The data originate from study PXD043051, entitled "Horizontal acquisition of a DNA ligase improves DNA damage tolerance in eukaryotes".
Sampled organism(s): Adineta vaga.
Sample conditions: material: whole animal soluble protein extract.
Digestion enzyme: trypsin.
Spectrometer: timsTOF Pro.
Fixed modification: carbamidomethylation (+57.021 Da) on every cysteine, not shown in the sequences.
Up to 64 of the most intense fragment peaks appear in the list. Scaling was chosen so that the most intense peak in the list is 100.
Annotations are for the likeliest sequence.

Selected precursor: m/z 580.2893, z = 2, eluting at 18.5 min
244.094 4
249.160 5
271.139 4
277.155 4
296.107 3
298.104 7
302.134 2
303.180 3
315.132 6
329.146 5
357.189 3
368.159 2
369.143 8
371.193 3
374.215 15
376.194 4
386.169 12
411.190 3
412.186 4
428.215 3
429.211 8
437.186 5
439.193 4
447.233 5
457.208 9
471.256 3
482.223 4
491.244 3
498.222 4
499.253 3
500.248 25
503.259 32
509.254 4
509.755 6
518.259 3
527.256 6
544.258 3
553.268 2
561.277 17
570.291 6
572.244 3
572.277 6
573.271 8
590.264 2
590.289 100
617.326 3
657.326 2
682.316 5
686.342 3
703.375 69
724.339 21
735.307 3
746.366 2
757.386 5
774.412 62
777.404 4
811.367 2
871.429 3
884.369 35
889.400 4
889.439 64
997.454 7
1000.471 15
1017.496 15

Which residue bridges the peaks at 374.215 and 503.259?
Taking the difference yields 129.044, in agreement with glutamate (E), residue mass 129.043.

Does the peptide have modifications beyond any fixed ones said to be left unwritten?
No.

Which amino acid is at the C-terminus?
Arginine (R).

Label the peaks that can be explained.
{"y2 +QR": 303.18, "y3 +A": 374.22, "y4 +E": 503.26, "y5 +S": 590.29, "y6 +L": 703.38, "y7 +A": 774.41, "y8 +D": 889.44, "y9 +Q": 1017.50, "y9 2+": 509.25, "b3 +AAQ": 271.14, "b4 +D": 386.17, "b5 +A": 457.21, "b6 +L": 570.29, "b7 +S": 657.33, "y3-NH3": 357.19, "y5-H2O": 572.28, "y5-NH3": 573.27, "y6-NH3": 686.34, "y7-NH3": 757.39, "y8-H2O": 871.43, "y9-NH3": 1000.47, "y9-H2O 2+": 500.25, "b4-H2O": 368.16, "b4-NH3": 369.14, "b5-H2O": 439.19, "b6-NH3": 553.27, "a5": 429.21, "QD internal": 244.09, "AQD internal": 315.13, "EAQ internal": 329.15, "QDAL internal": 428.22}

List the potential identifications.
AAQDALSEAQR
Confidence: very strong, 99%
Close rivals: none found

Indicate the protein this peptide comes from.
F-ATPase delta subunit (XAT740_LOCUS24805, A0A814Y0E3, Adineta ricciae), residues 214 to 224 (shared; other genes: 1).

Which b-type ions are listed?
b3, b4, b5, b6 and b7.

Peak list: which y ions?
y2, y3, y4, y5, y6, y7, y8 and y9.

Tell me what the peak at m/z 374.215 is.
m/z 374.215 is y3: the last 3 residues (AQR), charge 1+.